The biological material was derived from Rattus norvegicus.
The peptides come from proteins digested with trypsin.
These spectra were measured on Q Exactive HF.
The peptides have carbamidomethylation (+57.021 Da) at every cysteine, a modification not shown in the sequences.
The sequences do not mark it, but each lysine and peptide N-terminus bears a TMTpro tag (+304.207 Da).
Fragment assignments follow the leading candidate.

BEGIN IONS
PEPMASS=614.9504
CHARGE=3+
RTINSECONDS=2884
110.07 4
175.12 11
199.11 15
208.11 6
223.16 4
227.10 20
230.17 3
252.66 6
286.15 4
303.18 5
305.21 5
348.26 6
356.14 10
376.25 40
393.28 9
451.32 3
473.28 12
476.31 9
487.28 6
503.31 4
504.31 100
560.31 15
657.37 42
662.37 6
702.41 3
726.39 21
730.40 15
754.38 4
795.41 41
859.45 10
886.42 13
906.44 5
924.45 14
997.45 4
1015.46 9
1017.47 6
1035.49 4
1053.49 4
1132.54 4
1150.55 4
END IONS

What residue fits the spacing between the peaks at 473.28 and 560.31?
The step is 87.03; serine (S) has residue mass 87.03 and matches it.

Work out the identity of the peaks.
175.12 is y1; 199.11 is int. PE-CO; 227.10 is int. PE; 286.15 is y2-NH3; 303.18 is y2; 305.21 is cleaved tag; 348.26 is a1; 356.14 is int. PEE; 376.25 is b1; 473.28 is y4; 476.31 is a2; 487.28 is b2-NH3; 504.31 is b2; 560.31 is y5; 657.37 is y6; 702.41 is a4; 726.39 is y7-H3PO4; 730.40 is b4; 859.45 is b5; 886.42 is y8-H3PO4; 1015.46 is y9-H3PO4

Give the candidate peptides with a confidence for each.
AQPEECS[Phospho]PSGLQR 0.99